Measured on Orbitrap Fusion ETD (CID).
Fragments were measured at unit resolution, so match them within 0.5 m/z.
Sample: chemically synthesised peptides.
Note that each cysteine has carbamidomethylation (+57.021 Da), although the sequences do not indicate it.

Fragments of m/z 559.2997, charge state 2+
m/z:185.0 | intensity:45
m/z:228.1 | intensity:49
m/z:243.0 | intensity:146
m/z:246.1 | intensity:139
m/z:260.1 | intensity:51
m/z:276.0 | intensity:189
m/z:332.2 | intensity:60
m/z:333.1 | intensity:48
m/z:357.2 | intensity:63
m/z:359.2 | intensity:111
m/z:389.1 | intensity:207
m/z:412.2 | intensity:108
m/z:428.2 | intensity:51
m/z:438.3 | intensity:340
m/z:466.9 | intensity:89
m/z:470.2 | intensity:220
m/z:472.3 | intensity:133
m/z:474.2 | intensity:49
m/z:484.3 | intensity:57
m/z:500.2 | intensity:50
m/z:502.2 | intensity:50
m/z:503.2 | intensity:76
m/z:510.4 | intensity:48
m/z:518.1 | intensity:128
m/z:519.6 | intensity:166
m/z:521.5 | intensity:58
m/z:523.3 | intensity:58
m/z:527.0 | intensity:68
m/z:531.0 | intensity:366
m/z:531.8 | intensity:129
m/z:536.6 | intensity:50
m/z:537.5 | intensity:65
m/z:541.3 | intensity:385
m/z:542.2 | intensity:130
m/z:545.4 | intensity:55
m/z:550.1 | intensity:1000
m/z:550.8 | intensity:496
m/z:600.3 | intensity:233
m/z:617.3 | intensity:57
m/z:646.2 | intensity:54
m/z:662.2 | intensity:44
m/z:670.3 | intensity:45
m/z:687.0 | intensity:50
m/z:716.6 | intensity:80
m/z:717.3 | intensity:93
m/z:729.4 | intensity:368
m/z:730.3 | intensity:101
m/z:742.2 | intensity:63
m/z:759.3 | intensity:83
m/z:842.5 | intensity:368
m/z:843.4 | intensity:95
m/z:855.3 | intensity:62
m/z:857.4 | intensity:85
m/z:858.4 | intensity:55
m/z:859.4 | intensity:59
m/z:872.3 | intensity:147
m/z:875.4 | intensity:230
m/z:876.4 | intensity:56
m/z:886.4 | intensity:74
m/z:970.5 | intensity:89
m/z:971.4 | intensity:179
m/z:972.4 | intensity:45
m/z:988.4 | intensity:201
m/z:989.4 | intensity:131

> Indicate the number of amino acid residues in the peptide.
Residues: 9.

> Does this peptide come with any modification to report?
The answer is no.

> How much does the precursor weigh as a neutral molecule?
1116.585 Da, which is the difference m/z − 1.00728 multiplied by 2.

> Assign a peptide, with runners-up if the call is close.
CDLEQLIVK [99%]

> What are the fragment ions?
246.1,y2
359.2,y3
472.3,y4
600.3,y5
729.4,y6
842.5,y7
276.0,b2
389.1,b3
518.1,b4
646.2,b5
759.3,b6
872.3,b7
971.4,b8
228.1,y2-18
470.2,y8-18^2
500.2,b4-18
742.2,b6-17
855.3,b7-17
550.1,precursor-18^2
730.3,y6 M+1
843.4,y7 M+1
972.4,b8 M+1

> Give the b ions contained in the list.
b2, b3, b4, b5, b6, b7 and b8.

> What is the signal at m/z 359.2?
Peak m/z 359.2 -> y3: the last 3 residues (IVK), charge 1+.

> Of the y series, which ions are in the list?
y2, y3, y4, y5, y6 and y7.